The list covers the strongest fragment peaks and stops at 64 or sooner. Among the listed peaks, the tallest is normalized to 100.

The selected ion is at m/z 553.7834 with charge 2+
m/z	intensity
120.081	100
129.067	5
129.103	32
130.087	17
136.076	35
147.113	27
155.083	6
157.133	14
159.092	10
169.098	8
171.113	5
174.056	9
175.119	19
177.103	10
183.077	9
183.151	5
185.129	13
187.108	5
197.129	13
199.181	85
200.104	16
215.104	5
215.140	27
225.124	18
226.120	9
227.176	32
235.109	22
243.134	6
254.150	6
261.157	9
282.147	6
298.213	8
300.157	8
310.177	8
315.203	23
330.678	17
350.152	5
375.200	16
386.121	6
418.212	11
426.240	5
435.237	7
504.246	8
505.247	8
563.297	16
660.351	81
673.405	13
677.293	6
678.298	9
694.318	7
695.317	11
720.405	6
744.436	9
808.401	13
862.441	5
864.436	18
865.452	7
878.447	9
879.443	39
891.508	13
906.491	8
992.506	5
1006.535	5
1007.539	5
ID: ELGFPGAPYR
Conf.: 98%
Modifications: none; Precursor mass error: -3.1 ppm; Backbone bonds with an ion: 6 of 9; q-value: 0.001; Observed mass: 1105.552 Da; Order taken from the database: E1-L2, G6-A7, P8-Y9
Annotated peaks:
* 120.081 = F immonium
* 660.351 = y6
* 136.076 = Y immonium
* 215.140 = a2
* 175.119 = y1
* 225.124 = b2-H2O
* 864.436 = y8
* 330.678 = y6++
* 563.297 = y5
* 418.212 = y3-NH3
* 226.120 = internal PGA
* 300.157 = b3
* 435.237 = y3
* 282.147 = y5++
* 243.134 = b2

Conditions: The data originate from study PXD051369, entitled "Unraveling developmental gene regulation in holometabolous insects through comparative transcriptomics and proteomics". The sample originates from Bombyx mori. Conditions of this sample: material: whole animal; time: pupa, day 3 post-pupation; stage: pupa. Protein cleavage by trypsin. Recorded with HCD fragmentation (instrument: Orbitrap Exploris 480).